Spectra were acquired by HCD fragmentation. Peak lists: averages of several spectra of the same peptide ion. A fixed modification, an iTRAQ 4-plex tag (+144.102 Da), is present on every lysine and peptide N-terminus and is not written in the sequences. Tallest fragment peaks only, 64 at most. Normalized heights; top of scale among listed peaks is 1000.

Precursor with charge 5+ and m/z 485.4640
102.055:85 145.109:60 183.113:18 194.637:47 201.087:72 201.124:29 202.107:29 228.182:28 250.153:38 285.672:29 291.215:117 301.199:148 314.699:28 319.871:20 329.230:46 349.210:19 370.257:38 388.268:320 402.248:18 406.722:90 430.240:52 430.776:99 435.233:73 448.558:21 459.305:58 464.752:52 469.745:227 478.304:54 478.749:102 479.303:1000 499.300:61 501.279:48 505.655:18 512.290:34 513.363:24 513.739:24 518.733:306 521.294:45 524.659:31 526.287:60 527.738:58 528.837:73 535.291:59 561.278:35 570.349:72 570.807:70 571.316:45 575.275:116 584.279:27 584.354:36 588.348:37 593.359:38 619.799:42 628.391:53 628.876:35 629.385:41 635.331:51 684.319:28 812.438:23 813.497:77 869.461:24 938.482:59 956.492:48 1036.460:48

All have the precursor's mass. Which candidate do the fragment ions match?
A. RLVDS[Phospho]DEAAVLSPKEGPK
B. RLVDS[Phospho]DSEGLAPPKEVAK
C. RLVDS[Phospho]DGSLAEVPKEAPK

C

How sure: 99%
Fragment ions: 291.215 y1 | 388.268 y2 | 194.637 y2++ | 459.305 y3 | 588.348 y4 | 430.776 y5++ | 479.303 y6++ | 319.871 y6+++ | 528.837 y7++ | 593.359 y8++ | 628.876 y9++ | 513.363 b3 | 628.391 b4 | 314.699 b4++ | 527.738 b8++ | 584.279 b9++ | 619.799 b10++ | 684.319 b11++ | 370.257 y2-H2O | 571.316 y4-NH3 | 285.672 y4-H2O++ | 584.354 y8-H2O++ | 349.210 b5-H3PO4++ | 812.438 b6-H3PO4 | 406.722 b6-H3PO4++ | 869.461 b7-H3PO4 | 435.233 b7-H3PO4++ | 956.492 b8-H3PO4 | 1036.460 b8-H2O | 478.749 b8-H3PO4++ | 518.733 b8-H2O++ | 535.291 b9-H3PO4++ | 575.275 b9-H2O++ | 570.807 b10-H3PO4++ | 635.331 b11-H3PO4++ | 183.113 int(SL-H2O) | 201.087 int(AE) | 201.124 int(SL) | 402.248 int(KE) | 499.300 int(PKE) | 102.055 imm(E) | 145.109 intact tag | 629.385 y9++ 13C